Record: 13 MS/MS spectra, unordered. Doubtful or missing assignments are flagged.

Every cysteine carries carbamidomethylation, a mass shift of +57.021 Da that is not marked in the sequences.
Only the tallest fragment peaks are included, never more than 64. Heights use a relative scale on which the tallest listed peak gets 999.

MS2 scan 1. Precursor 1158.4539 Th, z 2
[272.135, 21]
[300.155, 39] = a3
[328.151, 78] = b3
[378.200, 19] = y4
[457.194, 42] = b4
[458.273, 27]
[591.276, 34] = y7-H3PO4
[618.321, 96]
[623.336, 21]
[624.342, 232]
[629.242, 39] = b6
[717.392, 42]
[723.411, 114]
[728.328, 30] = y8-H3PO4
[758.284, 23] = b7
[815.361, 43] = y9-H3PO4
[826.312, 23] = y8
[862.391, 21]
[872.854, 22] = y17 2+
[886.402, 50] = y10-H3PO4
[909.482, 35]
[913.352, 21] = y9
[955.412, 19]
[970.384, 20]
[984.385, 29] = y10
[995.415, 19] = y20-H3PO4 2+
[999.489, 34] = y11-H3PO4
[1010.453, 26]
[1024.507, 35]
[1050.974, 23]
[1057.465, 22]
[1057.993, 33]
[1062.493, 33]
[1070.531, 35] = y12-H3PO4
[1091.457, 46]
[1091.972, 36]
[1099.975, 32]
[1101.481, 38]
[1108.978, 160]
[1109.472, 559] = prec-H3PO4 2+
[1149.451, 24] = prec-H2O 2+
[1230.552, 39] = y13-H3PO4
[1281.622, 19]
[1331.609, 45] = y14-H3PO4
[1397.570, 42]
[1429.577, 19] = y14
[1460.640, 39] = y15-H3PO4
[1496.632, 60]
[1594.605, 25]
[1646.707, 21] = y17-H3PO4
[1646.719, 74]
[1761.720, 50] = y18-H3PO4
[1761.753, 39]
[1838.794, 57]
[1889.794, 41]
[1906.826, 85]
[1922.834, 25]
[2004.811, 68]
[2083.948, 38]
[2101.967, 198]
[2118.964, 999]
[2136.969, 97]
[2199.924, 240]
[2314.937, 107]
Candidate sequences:
#1 (ac)-ADVEDGEETCALASHS(ph)GSSGSK | 45%
#2 (ac)-ADVEDGEETCALASHSGS(ph)SGSK | 45%
Precursor neutral mass: 2314.893 Da

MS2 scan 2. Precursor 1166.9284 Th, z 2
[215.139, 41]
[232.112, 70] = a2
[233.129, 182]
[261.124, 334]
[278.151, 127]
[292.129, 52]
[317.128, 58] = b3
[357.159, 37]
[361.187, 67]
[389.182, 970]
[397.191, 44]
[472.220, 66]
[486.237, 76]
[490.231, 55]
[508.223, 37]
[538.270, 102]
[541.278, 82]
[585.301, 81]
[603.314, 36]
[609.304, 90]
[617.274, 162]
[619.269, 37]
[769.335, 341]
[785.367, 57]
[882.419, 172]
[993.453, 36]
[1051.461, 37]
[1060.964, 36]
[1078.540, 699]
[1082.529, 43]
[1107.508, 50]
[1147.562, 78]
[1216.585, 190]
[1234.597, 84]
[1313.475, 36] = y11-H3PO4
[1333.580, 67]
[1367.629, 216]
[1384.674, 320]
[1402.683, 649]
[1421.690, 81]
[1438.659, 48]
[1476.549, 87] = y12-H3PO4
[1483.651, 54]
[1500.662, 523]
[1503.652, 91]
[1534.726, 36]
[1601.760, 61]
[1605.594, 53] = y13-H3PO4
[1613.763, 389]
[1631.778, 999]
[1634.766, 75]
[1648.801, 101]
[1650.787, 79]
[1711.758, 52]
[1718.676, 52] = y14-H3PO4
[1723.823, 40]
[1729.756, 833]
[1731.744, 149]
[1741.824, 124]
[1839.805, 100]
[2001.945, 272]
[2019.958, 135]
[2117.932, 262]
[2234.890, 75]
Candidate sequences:
#1 CVGAELEYDSEHS(ph)DWHGFD | 70%
#2 CVGAELEYDS(ph)EHSDWHGFD | 15%
Precursor neutral mass: 2331.842 Da

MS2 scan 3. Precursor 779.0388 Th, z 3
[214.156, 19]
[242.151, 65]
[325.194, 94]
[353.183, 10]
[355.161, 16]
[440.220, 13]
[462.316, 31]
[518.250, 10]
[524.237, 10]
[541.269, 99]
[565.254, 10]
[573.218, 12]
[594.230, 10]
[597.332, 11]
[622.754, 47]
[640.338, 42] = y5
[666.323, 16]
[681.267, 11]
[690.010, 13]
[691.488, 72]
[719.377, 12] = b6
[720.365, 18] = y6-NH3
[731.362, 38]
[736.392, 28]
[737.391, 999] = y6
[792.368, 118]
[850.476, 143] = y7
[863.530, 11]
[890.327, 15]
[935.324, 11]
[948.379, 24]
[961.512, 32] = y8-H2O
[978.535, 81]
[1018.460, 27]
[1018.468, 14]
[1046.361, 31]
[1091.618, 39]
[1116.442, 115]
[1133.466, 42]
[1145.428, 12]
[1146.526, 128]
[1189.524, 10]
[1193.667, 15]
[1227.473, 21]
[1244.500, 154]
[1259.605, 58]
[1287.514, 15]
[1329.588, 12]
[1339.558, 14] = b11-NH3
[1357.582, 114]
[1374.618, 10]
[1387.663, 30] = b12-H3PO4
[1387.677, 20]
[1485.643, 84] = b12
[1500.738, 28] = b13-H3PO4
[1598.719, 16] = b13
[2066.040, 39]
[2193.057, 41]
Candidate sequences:
#1 KTVEFNLT(ph)DMPEIPENHLK | 50%
#2 KT(ph)VEFNLTDMPEIPENHLK | 10%
#3 another sequence or form | 40%
Precursor neutral mass: 2334.095 Da

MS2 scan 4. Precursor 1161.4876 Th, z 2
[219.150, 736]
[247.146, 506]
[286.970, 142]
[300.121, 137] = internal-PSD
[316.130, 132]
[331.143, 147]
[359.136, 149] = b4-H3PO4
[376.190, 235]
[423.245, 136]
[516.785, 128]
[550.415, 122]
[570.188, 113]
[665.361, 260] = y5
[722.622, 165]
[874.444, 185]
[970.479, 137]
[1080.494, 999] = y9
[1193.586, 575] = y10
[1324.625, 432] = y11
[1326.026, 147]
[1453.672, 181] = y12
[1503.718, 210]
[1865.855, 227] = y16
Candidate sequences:
#1 S(ph)MSAPSDLEMIGNEDLEFTR | 60%
#2 SMS(ph)APSDLEMIGNEDLEFTR | 30%
Precursor neutral mass: 2320.961 Da

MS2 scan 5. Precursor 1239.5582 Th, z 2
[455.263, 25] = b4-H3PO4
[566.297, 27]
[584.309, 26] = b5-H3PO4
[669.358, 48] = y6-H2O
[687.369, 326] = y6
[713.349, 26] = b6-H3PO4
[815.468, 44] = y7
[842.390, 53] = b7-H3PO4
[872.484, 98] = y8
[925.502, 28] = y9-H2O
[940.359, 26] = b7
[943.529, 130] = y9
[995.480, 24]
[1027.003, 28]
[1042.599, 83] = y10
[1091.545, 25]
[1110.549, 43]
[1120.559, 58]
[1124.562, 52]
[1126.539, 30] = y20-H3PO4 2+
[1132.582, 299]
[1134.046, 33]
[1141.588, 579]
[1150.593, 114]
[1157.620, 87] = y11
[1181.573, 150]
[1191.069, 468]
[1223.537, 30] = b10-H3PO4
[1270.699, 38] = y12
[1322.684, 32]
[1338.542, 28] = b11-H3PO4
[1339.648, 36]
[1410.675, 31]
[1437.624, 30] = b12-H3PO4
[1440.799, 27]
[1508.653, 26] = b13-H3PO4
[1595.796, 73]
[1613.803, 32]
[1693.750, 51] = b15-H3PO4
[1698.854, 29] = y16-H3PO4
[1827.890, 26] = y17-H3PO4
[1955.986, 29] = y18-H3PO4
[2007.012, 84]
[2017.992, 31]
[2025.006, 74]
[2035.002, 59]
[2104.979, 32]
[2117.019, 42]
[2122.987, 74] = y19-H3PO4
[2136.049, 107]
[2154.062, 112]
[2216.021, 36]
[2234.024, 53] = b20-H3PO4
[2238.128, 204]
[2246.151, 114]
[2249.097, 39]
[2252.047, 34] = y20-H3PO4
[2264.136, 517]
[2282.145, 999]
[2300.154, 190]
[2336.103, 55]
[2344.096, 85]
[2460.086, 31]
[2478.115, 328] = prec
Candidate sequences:
#1 KES(ph)KEEETS(ph)IDVAGKPNEVTK | 80%
#2 KES(ph)KEEET(ph)SIDVAGKPNEVTK | 20%
Precursor neutral mass: 2477.102 Da

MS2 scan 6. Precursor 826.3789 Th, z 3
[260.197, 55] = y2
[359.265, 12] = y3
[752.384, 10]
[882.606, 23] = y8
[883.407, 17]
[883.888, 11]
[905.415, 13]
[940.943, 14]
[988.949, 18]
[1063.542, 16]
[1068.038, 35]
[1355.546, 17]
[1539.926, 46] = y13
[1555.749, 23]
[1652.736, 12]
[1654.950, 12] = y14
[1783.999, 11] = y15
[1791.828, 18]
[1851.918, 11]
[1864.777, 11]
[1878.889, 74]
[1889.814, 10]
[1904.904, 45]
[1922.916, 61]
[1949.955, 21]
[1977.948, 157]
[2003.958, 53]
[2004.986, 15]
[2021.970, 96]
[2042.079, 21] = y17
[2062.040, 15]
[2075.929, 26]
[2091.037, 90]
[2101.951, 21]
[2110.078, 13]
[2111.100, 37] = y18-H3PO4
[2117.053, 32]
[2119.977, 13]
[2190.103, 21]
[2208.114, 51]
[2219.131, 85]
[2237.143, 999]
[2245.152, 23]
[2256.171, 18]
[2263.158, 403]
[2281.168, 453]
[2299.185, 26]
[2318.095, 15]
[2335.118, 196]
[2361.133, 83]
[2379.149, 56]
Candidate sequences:
#1 T(ph)SS(ph)EEEDSRREEPSLLLVLK | 35%
#2 T(ph)S(ph)SEEEDSRREEPSLLLVLK | 30%
#3 TS(ph)S(ph)EEEDSRREEPSLLLVLK | 20%
Precursor neutral mass: 2476.115 Da

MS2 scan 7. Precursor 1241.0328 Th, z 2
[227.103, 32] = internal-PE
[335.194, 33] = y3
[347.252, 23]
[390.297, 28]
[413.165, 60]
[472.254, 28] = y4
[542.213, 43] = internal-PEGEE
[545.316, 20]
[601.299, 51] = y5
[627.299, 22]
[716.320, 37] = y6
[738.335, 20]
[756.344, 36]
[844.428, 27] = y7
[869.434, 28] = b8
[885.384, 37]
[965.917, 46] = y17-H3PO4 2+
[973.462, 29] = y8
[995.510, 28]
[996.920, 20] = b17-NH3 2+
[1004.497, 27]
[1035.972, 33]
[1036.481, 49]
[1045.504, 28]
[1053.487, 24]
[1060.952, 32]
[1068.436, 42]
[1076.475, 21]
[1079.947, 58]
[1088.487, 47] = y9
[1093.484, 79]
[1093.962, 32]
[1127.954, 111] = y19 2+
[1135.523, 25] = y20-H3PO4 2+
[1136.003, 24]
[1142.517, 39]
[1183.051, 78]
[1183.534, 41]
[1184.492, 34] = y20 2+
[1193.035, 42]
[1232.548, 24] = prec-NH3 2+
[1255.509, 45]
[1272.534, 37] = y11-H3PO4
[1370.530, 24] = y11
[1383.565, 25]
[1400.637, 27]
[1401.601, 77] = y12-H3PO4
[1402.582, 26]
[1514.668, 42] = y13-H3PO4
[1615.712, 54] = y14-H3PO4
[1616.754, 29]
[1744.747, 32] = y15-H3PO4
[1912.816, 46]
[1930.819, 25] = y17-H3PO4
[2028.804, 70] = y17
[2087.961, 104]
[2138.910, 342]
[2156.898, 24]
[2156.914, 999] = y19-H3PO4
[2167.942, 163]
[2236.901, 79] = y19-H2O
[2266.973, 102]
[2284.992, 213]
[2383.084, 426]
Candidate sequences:
#1 LLPEGEETLES(ph)DDEKDEHTSK | 99%
Modifications: phosphorylation on S11
Precursor error: +1.2 ppm
Intensity explained: 45%
Backbone bonds with an ion: 12 of 20
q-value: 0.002
Precursor neutral mass: 2480.051 Da
Residues the ladder does not order: P3-E4, G5-T8, L9-E10, S11-D12, T19-K21

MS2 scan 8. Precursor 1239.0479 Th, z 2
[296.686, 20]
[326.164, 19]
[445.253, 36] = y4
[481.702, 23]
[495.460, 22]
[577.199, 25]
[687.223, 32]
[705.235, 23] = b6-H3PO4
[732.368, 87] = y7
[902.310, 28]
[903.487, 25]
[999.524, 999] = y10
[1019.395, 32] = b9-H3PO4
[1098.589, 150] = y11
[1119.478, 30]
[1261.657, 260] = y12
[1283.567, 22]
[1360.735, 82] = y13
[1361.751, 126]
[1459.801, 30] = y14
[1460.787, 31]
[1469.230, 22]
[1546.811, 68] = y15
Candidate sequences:
#1 DFS(ph)DEEQSVVYVPGISAEGNVR | 85%
#2 DFSDEEQS(ph)VVYVPGISAEGNVR | 5%
Modifications: phosphorylation on S3
Precursor error: +0.7 ppm
Intensity explained: 81%
Backbone bonds with an ion: 8 of 21
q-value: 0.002
Precursor neutral mass: 2476.081 Da
Residues the ladder does not order: D1-Q7, P13-I15, S16-E18, G19-R22

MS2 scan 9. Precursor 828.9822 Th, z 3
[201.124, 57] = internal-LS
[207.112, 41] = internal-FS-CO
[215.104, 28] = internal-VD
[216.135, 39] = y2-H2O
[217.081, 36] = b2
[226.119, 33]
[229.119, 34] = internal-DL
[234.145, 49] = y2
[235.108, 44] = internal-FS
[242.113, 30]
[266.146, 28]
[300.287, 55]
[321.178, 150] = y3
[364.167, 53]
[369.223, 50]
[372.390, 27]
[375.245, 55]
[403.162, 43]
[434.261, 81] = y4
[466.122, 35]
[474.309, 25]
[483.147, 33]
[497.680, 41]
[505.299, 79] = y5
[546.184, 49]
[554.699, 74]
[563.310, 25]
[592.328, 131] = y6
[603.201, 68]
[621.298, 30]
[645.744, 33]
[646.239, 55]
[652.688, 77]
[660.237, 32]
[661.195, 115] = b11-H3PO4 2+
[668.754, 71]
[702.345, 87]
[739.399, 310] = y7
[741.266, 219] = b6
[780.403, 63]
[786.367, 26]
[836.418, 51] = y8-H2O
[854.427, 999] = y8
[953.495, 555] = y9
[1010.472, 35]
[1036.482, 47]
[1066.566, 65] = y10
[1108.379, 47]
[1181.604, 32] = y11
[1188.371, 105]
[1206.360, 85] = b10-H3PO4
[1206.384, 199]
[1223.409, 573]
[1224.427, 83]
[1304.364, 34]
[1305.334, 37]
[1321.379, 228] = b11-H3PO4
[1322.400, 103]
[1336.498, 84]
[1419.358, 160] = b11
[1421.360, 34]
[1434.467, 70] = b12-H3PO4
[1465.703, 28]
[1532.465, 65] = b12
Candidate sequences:
#1 DTEHEES(ph)S(ph)NDDLVDFSALSSK | 98%
Modifications: phosphorylation on S7 and phosphorylation on S8
Precursor error: -0.3 ppm
Intensity explained: 59%
Backbone bonds with an ion: 12 of 20
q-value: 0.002
Precursor neutral mass: 2483.925 Da
Residues the ladder does not order: D1-T2, E3-E6, S7-D10, S20-K21

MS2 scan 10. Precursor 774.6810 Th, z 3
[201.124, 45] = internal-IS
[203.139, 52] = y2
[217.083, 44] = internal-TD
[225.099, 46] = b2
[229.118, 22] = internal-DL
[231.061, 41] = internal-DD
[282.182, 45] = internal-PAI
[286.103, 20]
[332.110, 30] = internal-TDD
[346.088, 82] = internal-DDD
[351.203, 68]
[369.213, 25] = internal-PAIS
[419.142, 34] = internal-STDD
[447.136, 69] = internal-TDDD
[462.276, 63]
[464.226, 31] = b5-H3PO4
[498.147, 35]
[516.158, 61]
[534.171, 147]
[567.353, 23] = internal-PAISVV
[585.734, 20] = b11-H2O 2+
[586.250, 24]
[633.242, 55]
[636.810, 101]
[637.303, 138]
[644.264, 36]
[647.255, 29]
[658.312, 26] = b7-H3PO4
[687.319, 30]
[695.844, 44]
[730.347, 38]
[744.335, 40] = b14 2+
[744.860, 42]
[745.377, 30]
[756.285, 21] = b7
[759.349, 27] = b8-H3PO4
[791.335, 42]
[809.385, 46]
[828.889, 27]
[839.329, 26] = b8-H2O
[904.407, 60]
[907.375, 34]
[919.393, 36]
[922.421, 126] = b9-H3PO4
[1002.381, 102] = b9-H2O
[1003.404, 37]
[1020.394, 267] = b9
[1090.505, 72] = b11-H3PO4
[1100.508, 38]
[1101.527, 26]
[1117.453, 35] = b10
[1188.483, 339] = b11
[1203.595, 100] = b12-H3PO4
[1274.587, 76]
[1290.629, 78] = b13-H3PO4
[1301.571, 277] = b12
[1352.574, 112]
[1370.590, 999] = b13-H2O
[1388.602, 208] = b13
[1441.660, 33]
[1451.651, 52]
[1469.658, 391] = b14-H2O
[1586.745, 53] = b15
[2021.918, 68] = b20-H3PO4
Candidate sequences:
#1 HSAS(ph)VGHTYPAISVVSTDDDLA | 90%
#2 HS(ph)ASVGHTYPAISVVSTDDDLA | 5%
Modifications: phosphorylation on S4
Precursor error: -0.0 ppm
Intensity explained: 71%
Backbone bonds with an ion: 10 of 21
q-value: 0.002
Precursor neutral mass: 2321.021 Da
Residues the ladder does not order: H1-S2, A3-H7, T8-Y9, S16-D20, L21-A22

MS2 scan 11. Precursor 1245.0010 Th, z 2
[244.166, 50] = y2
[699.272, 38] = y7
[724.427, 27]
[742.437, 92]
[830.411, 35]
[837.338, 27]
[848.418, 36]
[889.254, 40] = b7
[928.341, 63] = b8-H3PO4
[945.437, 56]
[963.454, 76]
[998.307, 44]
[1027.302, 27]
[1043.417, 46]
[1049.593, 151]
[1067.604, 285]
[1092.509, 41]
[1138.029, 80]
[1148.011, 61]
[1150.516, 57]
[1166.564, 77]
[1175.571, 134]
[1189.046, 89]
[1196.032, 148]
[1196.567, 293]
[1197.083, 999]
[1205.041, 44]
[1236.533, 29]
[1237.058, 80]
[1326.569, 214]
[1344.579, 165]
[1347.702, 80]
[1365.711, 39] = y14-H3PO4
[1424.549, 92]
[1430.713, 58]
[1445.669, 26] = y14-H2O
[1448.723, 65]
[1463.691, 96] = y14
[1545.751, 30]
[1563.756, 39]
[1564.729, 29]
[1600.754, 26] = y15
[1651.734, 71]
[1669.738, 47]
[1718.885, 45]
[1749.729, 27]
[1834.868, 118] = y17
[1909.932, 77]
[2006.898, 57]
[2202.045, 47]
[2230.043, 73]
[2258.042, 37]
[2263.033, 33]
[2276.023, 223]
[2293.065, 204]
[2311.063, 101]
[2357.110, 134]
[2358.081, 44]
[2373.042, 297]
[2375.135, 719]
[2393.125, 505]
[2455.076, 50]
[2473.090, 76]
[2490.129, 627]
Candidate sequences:
#1 (pyro)-QESCS(ph)PHHPQVLAQQGSGSS(ph)PK | 30%
#2 (pyro)-QES(ph)CSPHHPQVLAQQGSGSS(ph)PK | 10%
#3 (pyro)-QESCS(ph)PHHPQVLAQQGSGS(ph)SPK | 10%
#4 (pyro)-QESCS(ph)PHHPQVLAQQGS(ph)GSSPK | 5%
#5 another sequence or form | 45%
Precursor neutral mass: 2487.987 Da

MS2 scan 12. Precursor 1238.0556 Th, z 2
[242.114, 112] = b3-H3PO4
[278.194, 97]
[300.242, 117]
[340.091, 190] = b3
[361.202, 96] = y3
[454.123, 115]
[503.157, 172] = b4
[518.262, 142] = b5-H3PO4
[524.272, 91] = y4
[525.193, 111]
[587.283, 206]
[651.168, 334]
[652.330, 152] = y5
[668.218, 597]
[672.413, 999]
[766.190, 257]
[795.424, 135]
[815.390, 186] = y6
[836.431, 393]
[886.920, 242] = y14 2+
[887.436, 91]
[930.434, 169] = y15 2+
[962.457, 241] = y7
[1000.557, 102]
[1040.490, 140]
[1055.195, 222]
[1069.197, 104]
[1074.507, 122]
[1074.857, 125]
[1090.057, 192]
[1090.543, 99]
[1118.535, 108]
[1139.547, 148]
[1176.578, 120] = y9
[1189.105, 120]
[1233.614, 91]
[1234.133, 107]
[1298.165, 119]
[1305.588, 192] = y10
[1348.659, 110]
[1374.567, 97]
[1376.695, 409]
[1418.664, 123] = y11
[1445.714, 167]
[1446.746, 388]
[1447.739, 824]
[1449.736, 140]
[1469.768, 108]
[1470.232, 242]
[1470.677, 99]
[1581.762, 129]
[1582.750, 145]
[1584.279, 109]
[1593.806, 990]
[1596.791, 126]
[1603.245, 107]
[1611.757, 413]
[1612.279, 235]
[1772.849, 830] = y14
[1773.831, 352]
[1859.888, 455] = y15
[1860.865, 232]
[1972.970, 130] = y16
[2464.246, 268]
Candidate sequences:
#1 S(ph)TAYLSPQELEDVFYQYDVK | 95%
#2 ST(ph)AYLSPQELEDVFYQYDVK | 5%
Modifications: phosphorylation on S1
Precursor error: +1.5 ppm
Intensity explained: 25%
Backbone bonds with an ion: 12 of 19
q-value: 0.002
Precursor neutral mass: 2474.097 Da
Residues the ladder does not order: S1-A3, P7-E9, D12-V13, D18-K20

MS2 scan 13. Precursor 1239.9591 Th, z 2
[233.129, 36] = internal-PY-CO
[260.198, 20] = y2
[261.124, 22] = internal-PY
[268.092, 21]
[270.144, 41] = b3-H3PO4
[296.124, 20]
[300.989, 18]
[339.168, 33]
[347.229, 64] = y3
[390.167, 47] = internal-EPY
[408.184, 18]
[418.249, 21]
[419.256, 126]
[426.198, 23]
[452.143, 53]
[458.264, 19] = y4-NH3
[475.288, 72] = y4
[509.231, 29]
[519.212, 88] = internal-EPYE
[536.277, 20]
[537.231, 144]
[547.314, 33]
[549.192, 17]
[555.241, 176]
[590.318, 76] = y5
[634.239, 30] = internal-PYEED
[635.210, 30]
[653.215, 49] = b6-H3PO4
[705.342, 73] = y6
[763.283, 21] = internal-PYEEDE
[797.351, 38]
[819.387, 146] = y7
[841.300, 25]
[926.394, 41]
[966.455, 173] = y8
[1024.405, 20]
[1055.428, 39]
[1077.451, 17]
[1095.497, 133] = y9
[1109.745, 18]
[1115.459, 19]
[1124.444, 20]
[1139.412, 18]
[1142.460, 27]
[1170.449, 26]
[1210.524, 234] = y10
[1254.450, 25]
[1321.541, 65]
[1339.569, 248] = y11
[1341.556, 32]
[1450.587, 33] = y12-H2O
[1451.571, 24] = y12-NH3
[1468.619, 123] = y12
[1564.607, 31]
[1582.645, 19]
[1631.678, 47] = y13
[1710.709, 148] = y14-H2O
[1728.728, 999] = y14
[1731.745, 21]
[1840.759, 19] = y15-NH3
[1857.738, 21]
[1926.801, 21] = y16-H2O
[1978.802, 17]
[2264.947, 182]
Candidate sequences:
#1 LSS(ph)S(ph)SEPYEEDEFNDDQSIK | 20%
#2 LS(ph)SS(ph)SEPYEEDEFNDDQSIK | 20%
#3 LSS(ph)SS(ph)EPYEEDEFNDDQSIK | 20%
#4 LS(ph)SSS(ph)EPYEEDEFNDDQSIK | 20%
Precursor neutral mass: 2477.904 Da

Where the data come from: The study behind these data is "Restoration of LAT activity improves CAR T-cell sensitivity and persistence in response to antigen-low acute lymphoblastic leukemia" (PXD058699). Source species: Homo sapiens. Digestion protease: trypsin. Data acquired on Q Exactive HF-X. Fragment peaks have been charge-reduced to 1+ wherever their charge could be determined.